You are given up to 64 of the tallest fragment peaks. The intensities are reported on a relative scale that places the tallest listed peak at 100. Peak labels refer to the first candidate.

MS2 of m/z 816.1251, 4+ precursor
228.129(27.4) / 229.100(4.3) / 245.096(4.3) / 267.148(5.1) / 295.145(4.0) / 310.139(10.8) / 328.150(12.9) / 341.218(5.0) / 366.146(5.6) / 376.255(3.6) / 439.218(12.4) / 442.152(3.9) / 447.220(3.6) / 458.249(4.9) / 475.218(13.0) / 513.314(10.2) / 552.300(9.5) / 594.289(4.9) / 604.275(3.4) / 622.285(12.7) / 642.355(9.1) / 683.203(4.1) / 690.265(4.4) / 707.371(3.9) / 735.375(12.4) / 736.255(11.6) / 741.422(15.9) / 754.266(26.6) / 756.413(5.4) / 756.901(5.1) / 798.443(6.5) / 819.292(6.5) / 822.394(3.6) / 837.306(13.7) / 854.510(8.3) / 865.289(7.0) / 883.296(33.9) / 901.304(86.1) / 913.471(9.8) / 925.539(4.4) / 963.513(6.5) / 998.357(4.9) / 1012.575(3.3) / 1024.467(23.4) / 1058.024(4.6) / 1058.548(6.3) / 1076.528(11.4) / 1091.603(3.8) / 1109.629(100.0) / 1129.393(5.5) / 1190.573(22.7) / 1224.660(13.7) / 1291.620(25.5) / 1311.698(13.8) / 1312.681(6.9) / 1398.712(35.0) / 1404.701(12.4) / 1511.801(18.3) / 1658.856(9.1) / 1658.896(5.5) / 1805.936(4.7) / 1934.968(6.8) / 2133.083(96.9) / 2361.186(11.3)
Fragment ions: 229.100: internal PM, 245.096: internal M(ox)P, 267.148: internal FF-CO, 295.145: internal FF, 310.139: internal PTE-H2O, 328.150: internal PTE, 366.146: b3, 376.255: y3, 475.218: internal PTEF, 513.314: y4, 622.285: internal PTEFF, 642.355: y5, 736.255: b7-H2O, 741.422: y6, 754.266: b7, 756.413: y14^2, 837.306: b8-CH4SO, 854.510: y7, 883.296: b8-H2O, 901.304: b8, 925.539: y8, 998.357: b9, 1012.575: y9, 1058.024: y19-H2O^2, 1058.548: y19-NH3^2, 1091.603: y10-H2O, 1109.629: y10, 1129.393: b10, 1224.660: y11, 1311.698: y12, 1398.712: y13, 1511.801: y14, 1658.856: y15, 1805.936: y16, 1934.968: y17, 2133.083: y19, 2361.186: y21
Best hit: AFM(ox)TDDGM(ox)PMPTEFFLSSDPSAIVEHTKK
Match confidence: almost certain, 99%
Chemical formula: C143H217N33O48S3
Monoisotopic mass: 3260.4716 Da
Error: -0.1 ppm
Species: Sordaria macrospora
Precursor neutral mass: 3260.471 Da
Stretches of unproven order: A1-M3, T4-G7, P11-T12, T27-K29

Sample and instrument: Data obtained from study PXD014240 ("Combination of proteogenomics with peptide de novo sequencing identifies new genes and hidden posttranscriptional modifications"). The analysed material came from Sordaria macrospora. Sample conditions: strain: R19027 (wild type); genotype: wild type; genome: PRJNA391581; material: mycelium; time: 7 days; medium: BMM liquid medium; method: trypsin digestion, pH 8. The peptides result from digestion with trypsin.